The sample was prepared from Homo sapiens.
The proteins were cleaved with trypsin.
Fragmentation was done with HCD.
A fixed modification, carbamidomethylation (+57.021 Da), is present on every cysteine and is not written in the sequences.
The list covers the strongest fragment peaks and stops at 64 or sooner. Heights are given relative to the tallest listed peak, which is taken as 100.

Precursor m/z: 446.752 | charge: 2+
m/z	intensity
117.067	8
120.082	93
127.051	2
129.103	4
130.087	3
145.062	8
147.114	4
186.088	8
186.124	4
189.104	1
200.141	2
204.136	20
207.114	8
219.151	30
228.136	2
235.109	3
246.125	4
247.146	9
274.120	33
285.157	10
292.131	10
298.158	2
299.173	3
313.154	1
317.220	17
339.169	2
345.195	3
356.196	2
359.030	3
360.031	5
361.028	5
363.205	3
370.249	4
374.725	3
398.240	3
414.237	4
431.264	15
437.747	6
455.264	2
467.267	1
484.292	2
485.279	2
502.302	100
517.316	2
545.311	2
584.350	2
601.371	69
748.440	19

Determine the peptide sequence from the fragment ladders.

With a charge of 2+, the precursor at m/z 446.752 amounts to 891.489 Da as a neutral molecule.

y series, C-terminal end first, starting from the mass of water plus a proton (19.018):
y1 147.114: +128.096 = K
y2 204.136: +57.022 = G
y3 317.220: +113.084 = L/I
y4 431.264: +114.044 = N
y5 502.302: +71.038 = A
y6 601.371: +99.069 = V
y7 748.440: +147.069 = F
MH+ exceeds the last y ion by 144.06, corresponding to a mass that would fit G + S

b ladder, starting at 1.007 for a proton, read from the N-terminus:
b2 145.062: +144.055 = a mass that would fit G + S
b3 292.131: +147.069 = F

Reading, N- to C-terminus: {144.055}FVANLGK (unresolved stretches are given as masses). I and L are not distinguished.

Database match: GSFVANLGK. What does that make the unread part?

- GS: calculated 144.053, observed 144.055
The whole peptide comes to 891.481 Da, against 891.489 measured.

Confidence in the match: 99%
Assigned peaks: 502.302 = y5; 120.082 = immonium F; 601.371 = y6; 274.120 = b3-H2O; 219.151 = FV-CO internal; 204.136 = y2; 748.440 = y7; 317.220 = y3; 431.264 = y4; 285.157 = VAN internal; 292.131 = b3; 247.146 = FV internal; 117.067 = a2; 207.114 = SF-CO internal; 186.088 = AN internal; 145.062 = b2; 437.747 = parent-H2O++; 129.103 = y1-H2O; 147.114 = y1; 186.124 = y2-H2O; 414.237 = y4-NH3; 299.173 = ANL internal; 374.725 = y7++; 235.109 = SF internal; 130.087 = y1-NH3; 398.240 = VANL internal; 485.279 = y5-NH3; 356.196 = ANLG internal; 228.136 = NL internal; 584.350 = y6-NH3; 127.051 = b2-H2O; 200.141 = NL-CO internal